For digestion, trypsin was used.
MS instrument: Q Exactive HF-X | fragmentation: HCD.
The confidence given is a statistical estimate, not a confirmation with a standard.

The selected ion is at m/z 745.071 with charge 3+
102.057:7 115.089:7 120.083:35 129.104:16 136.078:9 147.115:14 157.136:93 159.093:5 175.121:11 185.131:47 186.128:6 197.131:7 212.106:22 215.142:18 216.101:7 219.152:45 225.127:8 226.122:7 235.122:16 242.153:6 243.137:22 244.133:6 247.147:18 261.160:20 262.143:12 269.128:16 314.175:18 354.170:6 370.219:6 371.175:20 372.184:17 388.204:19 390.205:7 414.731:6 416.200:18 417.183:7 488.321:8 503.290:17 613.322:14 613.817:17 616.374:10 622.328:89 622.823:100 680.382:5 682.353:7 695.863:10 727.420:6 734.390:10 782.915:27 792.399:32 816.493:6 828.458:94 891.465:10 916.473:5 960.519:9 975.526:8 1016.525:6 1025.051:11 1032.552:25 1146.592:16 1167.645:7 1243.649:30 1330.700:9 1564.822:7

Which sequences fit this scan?
#1 ALELELPHYSTYSLILENK | firm, 99%

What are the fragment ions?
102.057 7 immonium E
115.089 7 unassigned
120.083 35 unassigned
129.104 16 y_1-H2O+
136.078 9 immonium Y
147.115 14 y_1+
157.136 93 a_2+
159.093 5 unassigned
175.121 11 unassigned
185.131 47 b_2+
186.128 6 unassigned
197.131 7 unassigned
212.106 22 unassigned
215.142 18 unassigned
216.101 7 unassigned
219.152 45 unassigned
225.127 8 unassigned
226.122 7 unassigned
235.122 16 unassigned
242.153 6 unassigned
243.137 22 unassigned
244.133 6 y_2-NH3+
247.147 18 unassigned
261.160 20 y_2+
262.143 12 unassigned
269.128 16 unassigned
314.175 18 b_3+
354.170 6 int. ELE-H2O
370.219 6 unassigned
371.175 20 unassigned
372.184 17 int. ELE
388.204 19 unassigned
390.205 7 y_3+
414.731 6 unassigned
416.200 18 unassigned
417.183 7 unassigned
488.321 8 unassigned
503.290 17 y_4+
613.322 14 unassigned
613.817 17 unassigned
616.374 10 y_5+
622.328 89 unassigned
622.823 100 unassigned
680.382 5 unassigned
682.353 7 unassigned
695.863 10 unassigned
727.420 6 unassigned
734.390 10 y_12++
782.915 27 y_13++
792.399 32 unassigned
816.493 6 y_7+
828.458 94 unassigned
891.465 10 unassigned
916.473 5 unassigned
960.519 9 y_16++
975.526 8 unassigned
1016.525 6 y_17-NH3++
1025.051 11 y_17++
1032.552 25 unassigned
1146.592 16 unassigned
1167.645 7 y_10+
1243.649 30 unassigned
1330.700 9 y_11+
1564.822 7 y_13+
Probable second peptide in the scan: VFPNGFPQDLLDK, 2+, precursor 745.40. Ions: b_2+ 247.147, y_2+ 262.143, y_7+ 828.458, y_8+ 975.526, y_9+ 1032.552, y_10+ 1146.592, y_11+ 1243.649